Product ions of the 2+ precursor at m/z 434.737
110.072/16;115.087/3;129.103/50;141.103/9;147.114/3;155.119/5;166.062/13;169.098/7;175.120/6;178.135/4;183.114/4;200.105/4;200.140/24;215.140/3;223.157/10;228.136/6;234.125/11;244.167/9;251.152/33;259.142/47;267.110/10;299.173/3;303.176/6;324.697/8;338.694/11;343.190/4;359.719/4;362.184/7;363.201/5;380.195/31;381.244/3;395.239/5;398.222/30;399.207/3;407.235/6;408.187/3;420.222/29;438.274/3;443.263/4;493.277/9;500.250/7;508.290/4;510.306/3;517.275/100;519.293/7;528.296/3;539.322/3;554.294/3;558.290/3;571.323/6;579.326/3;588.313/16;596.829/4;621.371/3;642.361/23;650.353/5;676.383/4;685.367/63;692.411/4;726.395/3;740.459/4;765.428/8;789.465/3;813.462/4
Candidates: {"AASDHLVR": "90%"}
Molecular formula: C36H61N13O12
Calculated monoisotopic mass: 867.4563 Da
Share of listed intensity explained: 4%
Backbone bonds with an ion: 2 of 7
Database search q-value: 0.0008
Protein: dTDP-glucose 4,6-dehydratase (DEACI_0010, A0A8S0XD49)
Ion assignments:
* 110.072 = imm H
* 175.120 = y(1)+
* 115.087 = a(2)+
* 726.395 = y(6)+

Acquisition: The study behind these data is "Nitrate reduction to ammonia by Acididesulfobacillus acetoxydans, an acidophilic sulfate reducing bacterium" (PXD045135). Sample organism: Acididesulfobacillus acetoxydans. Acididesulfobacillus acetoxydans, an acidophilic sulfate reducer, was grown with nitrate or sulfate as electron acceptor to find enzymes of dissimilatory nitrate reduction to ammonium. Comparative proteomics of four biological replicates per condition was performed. Recorded for this sample: strain: DSM 29876; material: cells; medium: anoxic basal medium with glycerol and yeast extract; time: mid-exponential phase; treatment: nitrate as electron acceptor (20 mM nitrate). The digestion used trypsin. Data were collected with HCD fragmentation on Orbitrap Exploris 480.